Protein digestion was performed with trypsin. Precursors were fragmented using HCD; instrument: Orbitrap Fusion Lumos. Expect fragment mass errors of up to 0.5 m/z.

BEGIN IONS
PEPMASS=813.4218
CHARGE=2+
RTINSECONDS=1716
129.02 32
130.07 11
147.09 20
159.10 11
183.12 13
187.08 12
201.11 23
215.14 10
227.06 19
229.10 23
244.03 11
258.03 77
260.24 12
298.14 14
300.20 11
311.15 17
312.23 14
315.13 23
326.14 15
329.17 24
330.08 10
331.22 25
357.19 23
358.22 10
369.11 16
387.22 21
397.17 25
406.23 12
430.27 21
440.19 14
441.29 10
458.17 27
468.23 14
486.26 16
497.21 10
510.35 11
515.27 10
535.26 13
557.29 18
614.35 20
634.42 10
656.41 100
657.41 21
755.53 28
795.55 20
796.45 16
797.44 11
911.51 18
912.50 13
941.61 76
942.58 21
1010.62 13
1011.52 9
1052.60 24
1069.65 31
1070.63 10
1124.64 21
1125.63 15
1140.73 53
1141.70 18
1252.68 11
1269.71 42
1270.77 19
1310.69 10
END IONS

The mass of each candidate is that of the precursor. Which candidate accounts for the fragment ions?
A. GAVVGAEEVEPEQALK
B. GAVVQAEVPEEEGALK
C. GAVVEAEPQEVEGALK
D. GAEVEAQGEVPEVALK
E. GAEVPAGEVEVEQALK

D
Totals of matched b and y ions: 5 for A, 5 for B, 7 for C, 16 for D and 8 for E.

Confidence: firm
Peak labels:
ion	m/z
b2+	129.02
y1+	147.09
b3+	258.03
y2+	260.24
a4+	329.17
y3+	331.22
b4+	357.19
y4+	430.27
a5+	458.17
b5-H2O+	468.23
b5+	486.26
y10++	535.26
b6+	557.29
y6+	656.41
y6+ isotope	657.41
y7+	755.53
y9+	941.61
y9+ isotope	942.58
y10-NH3+	1052.60
y10+	1069.65
y10+ isotope	1070.63
y11+	1140.73
y11+ isotope	1141.70
y12-NH3+	1252.68
y12+	1269.71
y12+ isotope	1270.77